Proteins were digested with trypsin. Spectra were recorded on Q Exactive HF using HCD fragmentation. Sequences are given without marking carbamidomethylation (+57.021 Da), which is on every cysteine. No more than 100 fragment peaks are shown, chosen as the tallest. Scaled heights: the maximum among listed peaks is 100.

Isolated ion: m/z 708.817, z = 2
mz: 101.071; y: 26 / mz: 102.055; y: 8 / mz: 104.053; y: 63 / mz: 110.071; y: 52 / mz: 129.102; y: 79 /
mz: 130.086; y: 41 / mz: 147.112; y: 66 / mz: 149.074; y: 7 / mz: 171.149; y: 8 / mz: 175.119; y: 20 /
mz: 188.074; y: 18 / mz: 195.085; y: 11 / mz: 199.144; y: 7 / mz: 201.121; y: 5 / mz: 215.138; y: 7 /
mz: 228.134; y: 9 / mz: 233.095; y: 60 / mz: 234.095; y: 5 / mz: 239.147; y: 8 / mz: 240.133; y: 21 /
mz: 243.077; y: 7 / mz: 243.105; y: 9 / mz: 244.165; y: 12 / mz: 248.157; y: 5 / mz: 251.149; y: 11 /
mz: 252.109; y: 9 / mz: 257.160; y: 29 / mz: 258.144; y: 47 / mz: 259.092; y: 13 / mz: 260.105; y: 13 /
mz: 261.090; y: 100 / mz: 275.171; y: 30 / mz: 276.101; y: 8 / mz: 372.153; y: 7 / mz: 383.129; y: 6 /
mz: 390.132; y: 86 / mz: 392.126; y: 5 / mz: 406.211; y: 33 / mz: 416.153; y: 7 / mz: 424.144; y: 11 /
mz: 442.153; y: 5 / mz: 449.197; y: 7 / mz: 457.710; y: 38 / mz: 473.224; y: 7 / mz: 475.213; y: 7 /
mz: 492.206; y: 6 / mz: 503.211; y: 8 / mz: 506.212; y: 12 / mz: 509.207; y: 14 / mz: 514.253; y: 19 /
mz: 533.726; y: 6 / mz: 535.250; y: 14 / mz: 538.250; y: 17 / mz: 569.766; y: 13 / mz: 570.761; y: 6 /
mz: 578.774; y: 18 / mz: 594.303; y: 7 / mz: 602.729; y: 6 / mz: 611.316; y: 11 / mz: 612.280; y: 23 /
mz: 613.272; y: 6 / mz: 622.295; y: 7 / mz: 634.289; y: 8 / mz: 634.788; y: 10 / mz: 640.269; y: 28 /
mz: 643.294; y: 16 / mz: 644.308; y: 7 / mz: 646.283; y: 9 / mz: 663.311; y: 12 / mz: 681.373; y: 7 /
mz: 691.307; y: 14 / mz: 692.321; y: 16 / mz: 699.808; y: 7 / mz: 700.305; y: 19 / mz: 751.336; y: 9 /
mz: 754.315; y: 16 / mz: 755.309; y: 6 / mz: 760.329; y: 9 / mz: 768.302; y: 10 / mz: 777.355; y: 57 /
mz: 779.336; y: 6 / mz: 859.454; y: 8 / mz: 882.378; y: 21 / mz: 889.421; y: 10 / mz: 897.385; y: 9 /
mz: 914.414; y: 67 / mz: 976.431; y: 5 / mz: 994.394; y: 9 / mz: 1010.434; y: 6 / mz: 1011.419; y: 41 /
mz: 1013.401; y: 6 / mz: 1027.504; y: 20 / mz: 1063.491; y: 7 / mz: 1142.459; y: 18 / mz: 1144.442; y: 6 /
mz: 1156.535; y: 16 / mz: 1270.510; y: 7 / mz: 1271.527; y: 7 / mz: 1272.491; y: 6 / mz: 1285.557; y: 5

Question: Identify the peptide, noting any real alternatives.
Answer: MEELHNQEMQK (very high)

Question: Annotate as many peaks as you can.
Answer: 101.071: immonium Q, 102.055: immonium E, 104.053: immonium M, 110.071: immonium H, 129.102: y1-H2O, 130.086: y1-NH3, 147.112: y1, 233.095: a2, 243.077: b2-H2O, 251.149: internal LH, 252.109: internal HN, 257.160: y2-H2O, 258.144: y2-NH3, 259.092: internal EE, 260.105: internal MQ, 261.090: b2, 275.171: y2, 372.153: internal NQE, 390.132: b3, 406.211: y3, 449.197: y7-NH3++, 457.710: y7++, 503.211: b4, 506.212: b8++, 509.207: internal HNQE, 514.253: y8++, 535.250: y4, 569.766: y9-H2O++, 578.774: y9++, 612.280: a5, 634.289: y10-H2O++, 634.788: y10-H2O++ iso1, 640.269: b5, 643.294: y10++, 646.283: y5-NH3, 663.311: y5, 699.808: parent-H2O++, 700.305: parent-NH3++, 754.315: b6, 760.329: y6-NH3, 777.355: y6, 882.378: b7, 897.385: y7-NH3, 914.414: y7, 994.394: b8-NH3, 1011.419: b8, 1027.504: y8, 1142.459: b9, 1156.535: y9, 1270.510: b10